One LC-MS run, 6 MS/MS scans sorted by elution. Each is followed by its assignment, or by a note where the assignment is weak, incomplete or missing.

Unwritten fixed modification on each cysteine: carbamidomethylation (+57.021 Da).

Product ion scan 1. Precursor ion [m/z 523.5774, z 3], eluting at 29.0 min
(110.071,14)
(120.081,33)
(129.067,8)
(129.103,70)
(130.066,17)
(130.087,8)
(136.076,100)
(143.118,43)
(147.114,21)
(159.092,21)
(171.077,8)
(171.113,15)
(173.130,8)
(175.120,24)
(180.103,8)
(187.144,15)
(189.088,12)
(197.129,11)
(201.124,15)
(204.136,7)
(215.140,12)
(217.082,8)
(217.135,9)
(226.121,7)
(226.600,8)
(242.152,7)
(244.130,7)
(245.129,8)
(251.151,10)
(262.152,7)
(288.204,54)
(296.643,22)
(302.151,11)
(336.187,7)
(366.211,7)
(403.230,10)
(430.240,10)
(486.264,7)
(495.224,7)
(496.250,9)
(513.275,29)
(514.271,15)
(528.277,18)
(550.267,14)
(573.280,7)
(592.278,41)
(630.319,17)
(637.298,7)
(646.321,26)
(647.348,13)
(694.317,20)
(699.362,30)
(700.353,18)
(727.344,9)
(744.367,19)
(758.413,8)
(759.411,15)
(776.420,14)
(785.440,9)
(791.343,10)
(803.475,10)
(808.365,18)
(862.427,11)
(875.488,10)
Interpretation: RLQDWYN[+0.9840]PGSM[+15.9949]GK, high, 85%
Precursor mass error: +0.9 ppm; Observed mass: 1567.710 Da
Fragment matches: y1-H2O (129.103); y1-NH3 (130.087); immonium Y (136.076); y1 (147.114); immonium W (159.092); y2 (204.136); y6++ (296.643); y5 (495.224); b4-NH3 (496.250); b4 (513.275); y6-CH4SO (528.277); y6 (592.278); b5 (699.362); b6 (862.427)

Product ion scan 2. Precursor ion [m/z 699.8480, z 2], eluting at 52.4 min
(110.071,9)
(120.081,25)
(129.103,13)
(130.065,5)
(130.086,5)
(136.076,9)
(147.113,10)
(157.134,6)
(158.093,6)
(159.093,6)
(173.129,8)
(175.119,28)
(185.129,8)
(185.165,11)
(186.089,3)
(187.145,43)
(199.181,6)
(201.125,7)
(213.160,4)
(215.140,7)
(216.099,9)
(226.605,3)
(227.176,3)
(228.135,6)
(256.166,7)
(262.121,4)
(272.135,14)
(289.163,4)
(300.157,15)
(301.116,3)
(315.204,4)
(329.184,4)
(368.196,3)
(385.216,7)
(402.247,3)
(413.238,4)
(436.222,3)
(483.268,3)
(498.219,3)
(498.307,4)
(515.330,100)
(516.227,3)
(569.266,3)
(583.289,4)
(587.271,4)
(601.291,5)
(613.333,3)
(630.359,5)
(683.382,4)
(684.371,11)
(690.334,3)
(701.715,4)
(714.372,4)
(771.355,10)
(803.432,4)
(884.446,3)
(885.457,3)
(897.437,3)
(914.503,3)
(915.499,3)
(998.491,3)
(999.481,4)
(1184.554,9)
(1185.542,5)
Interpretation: TINAN[+0.9840]IGMFGTMK, high, 85%
Precursor mass error: +9.4 ppm; Observed mass: 1397.681 Da
Fragment matches: immonium F (120.081); y1-H2O (129.103); y1-NH3 (130.086); y1 (147.113); a2 (187.145); b2 (215.140); int. AN[+0.9840]I (300.157); int. NAN[+0.9840] (301.116); b3 (329.184); y4 (436.222); b5-NH3 (498.219); y5 (583.289); y7 (771.355); y8 (884.446); y8 iso1 (885.457); y9 (999.481); y11 (1184.554)

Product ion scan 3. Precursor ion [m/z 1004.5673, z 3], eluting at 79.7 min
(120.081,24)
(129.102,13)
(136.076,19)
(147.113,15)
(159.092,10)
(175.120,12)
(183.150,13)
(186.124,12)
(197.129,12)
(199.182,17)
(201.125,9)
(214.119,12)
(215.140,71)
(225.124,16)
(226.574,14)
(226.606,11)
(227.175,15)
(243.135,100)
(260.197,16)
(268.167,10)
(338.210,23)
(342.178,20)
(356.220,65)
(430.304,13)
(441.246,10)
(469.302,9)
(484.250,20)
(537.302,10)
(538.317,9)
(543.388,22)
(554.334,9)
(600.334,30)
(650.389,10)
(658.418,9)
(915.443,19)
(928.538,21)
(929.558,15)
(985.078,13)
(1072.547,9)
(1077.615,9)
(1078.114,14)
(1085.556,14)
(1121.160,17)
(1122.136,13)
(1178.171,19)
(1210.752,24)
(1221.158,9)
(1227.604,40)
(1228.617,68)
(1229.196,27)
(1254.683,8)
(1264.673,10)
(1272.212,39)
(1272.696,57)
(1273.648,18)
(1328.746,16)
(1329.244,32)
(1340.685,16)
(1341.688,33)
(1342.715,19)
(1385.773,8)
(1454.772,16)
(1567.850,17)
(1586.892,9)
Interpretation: EIILSTNSGQIGVLAN[-17.0265]HAPIATAVDIGILK, moderate, 70%
Observed mass: 3010.680 Da
Fragment matches: y1-H2O (129.102); y1 (147.113); int. II-CO (199.182); int. LS (201.125); a2 (215.140); b2-H2O (225.124); int. II (227.175); b2 (243.135); y2 (260.197); b3-H2O (338.210); b3 (356.220); y4 (430.304); b4 (469.302); b5-H2O (538.317); y5 (543.388); y6 (658.418); y19++ (928.538); y9 (929.558); y20++ (985.078); y22++ (1077.615); y22++ iso1 (1078.114); y24++ (1178.171); y12 (1210.752); y26++ (1272.212); y27++ (1328.746); y27++ iso1 (1329.244); y16 (1586.892)

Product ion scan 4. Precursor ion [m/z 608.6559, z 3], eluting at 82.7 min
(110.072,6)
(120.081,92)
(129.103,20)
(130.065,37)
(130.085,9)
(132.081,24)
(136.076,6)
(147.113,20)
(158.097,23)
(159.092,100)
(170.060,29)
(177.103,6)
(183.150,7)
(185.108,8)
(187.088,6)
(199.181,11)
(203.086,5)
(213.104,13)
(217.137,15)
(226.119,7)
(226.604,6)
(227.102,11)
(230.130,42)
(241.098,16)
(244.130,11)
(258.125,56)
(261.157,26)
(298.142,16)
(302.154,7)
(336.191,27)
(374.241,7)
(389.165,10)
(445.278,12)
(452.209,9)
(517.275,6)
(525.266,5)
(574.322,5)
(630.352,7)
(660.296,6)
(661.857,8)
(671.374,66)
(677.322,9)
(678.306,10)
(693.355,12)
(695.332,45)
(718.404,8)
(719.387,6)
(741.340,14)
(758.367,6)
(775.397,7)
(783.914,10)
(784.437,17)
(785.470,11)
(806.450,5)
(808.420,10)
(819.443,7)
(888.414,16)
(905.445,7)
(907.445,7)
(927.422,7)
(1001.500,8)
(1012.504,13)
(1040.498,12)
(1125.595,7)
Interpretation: unknown
Observed mass: 1822.946 Da

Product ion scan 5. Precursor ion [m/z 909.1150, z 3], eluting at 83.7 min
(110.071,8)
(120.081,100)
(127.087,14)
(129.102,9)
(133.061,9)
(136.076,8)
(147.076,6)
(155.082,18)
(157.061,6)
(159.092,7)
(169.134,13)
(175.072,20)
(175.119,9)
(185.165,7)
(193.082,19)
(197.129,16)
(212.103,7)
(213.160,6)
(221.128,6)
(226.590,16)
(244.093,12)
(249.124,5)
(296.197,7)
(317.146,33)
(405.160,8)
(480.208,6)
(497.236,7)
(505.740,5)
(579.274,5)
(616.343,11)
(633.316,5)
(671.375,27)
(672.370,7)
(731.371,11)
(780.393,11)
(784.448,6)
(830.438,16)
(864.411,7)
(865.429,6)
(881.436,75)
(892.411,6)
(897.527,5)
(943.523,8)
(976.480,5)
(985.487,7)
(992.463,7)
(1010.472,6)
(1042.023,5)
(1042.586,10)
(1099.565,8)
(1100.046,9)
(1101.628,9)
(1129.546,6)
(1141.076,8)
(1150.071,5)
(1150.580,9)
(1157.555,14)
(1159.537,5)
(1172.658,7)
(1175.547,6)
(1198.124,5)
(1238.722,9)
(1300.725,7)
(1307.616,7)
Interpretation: GPLNN[+0.9840]WATHLSDPLHTTIIDTFSSS, low, 50% / GPLN[+0.9840]NWATHLSDPLHTTIIDTFSSS, very low, 35%
Observed mass: 2724.323 Da
Fragment matches (top candidate): immonium H (110.071); immonium F (120.081); a2 (127.087); b2 (155.082); immonium W (159.092); y2-H2O (175.072); y2 (193.082); b5-NH3 (480.208); b5 (497.236); b18-H2O++ (976.480); b18++ (985.487); b9 (992.463); b19++ (1042.023); b20++ (1099.565); b21-H2O++ (1141.076); b21++ (1150.071); b21++ iso1 (1150.580); b11-NH3 (1175.547); b12 (1307.616)

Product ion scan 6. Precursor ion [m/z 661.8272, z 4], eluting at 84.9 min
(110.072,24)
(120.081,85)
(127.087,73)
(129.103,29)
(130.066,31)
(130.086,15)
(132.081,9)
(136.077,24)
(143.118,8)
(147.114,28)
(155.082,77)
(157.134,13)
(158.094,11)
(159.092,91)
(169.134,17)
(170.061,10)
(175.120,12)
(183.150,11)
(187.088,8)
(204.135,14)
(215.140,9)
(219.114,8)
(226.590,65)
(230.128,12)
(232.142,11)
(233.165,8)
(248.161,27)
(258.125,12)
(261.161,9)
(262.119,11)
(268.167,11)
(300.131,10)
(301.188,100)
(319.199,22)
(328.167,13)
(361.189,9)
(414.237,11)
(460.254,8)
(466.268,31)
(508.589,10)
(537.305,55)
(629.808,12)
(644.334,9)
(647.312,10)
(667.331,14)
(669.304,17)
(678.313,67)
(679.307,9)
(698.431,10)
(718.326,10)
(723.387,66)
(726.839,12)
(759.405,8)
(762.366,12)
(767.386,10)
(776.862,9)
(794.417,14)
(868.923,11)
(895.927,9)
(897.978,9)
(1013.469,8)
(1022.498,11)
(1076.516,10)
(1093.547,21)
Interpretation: GPLENLLDHLDNPVANNAWAFATK plus an aluminium ion in place of three protons (+23.958 Da), site not determined, high, 90%
Observed mass: 2643.280 Da
Fragment matches: immonium H (110.072); immonium F (120.081); a2 (127.087); y1-H2O (129.103); y1-NH3 (130.086); y1 (147.114); b2 (155.082); immonium W (159.092); int. AF (219.114); int. AW-CO (230.128); y2 (248.161); int. AW (258.125); b3 (268.167); int. ANN (300.131); y3-H2O (301.188); y3 (319.199); y4 (466.268); y5 (537.305); b12-H2O++ (669.304); b12++ (678.313); b13-NH3++ (718.326); y6 (723.387); b13++ (726.839); y7 (794.417); b16++ (868.923); b9 (1013.469); y9 (1022.498); y10-NH3 (1076.516); y10 (1093.547)

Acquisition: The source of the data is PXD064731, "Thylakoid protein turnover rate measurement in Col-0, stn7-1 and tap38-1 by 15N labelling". The analysed material came from Arabidopsis thaliana. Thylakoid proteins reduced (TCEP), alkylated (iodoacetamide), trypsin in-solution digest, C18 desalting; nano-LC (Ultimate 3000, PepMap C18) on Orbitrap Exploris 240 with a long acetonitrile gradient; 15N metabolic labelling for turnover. Recorded for this sample: strain: Col-0; genotype: wild type; treatment: 15N metabolic labelling. Protease used: trypsin. Instrument = Orbitrap Exploris 240; fragmentation = HCD.